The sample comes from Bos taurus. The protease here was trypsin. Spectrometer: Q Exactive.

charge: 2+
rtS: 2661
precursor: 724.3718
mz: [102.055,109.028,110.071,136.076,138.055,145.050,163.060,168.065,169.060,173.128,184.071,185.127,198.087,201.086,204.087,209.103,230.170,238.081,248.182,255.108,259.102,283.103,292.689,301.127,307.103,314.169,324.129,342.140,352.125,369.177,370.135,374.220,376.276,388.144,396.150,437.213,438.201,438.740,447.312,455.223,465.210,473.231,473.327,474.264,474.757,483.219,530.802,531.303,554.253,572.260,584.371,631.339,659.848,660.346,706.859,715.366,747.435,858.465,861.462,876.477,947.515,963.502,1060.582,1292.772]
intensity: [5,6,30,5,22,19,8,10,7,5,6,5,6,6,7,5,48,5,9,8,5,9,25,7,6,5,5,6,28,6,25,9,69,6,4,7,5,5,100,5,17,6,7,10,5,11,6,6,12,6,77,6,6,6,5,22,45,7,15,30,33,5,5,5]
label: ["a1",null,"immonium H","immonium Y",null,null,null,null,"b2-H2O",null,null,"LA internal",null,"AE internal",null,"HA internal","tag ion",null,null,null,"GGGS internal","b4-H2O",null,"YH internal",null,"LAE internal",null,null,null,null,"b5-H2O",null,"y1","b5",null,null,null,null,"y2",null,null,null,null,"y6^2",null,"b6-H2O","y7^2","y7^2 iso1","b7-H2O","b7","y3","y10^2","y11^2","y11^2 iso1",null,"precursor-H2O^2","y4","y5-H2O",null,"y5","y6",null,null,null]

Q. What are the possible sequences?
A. EGGGSLAEYHAK(+229.16)
Estimated probability: 99%

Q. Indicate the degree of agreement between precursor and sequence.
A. The deviation from the calculated m/z of 724.3726 is -1.1 ppm.